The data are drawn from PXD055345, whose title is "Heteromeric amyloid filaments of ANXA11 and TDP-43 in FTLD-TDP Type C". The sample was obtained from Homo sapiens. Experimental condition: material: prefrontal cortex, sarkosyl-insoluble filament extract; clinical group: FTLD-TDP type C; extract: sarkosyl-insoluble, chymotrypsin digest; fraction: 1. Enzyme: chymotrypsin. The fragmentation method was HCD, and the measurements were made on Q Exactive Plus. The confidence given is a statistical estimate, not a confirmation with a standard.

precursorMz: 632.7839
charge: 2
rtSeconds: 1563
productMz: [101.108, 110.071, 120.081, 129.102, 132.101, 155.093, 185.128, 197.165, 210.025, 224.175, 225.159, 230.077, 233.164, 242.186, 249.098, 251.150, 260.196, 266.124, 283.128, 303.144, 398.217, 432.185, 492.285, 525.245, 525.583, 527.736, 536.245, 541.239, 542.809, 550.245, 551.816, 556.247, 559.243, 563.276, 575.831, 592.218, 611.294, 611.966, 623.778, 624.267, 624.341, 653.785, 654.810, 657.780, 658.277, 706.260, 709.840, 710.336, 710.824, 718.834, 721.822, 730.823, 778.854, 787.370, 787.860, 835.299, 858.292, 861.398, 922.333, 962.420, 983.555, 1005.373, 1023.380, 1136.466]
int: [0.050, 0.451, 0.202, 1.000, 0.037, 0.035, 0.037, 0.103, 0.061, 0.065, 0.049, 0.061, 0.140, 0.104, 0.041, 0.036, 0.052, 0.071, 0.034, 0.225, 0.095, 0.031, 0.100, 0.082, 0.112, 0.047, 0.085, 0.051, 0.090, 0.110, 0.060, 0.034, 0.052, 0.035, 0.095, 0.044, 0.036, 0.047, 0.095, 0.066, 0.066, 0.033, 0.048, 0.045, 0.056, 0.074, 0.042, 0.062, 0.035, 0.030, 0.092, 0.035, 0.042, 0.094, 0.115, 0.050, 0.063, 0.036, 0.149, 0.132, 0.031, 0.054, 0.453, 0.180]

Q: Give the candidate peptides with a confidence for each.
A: KLTSENC(+57.02)EHF, probability 0.99

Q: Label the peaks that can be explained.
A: [(1023.38, "y8"), (110.07, "imm. H"), (303.14, "y2"), (120.08, "imm. F"), (1136.47, "y9"), (922.33, "y7"), (962.42, "b8"), (550.25, "b9^2"), (242.19, "b2"), (623.78, "p-18^2"), (706.26, "y5"), (624.27, "p-17^2"), (224.18, "b2-18"), (1005.37, "y8-18"), (541.24, "b9-18^2"), (101.11, "a1"), (835.30, "y6"), (225.16, "b2-17"), (592.22, "y4"), (432.19, "y3")]

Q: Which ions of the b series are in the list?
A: b2, b8 and b9.

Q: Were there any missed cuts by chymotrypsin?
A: The enzyme failed to cut after L2, giving a count of 1.

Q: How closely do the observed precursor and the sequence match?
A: Calc. m/z 632.7850, error -1.7 ppm.

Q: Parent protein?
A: Phospholipase A and acyltransferase 3 (PLAAT3, P53816), residues 107 to 116.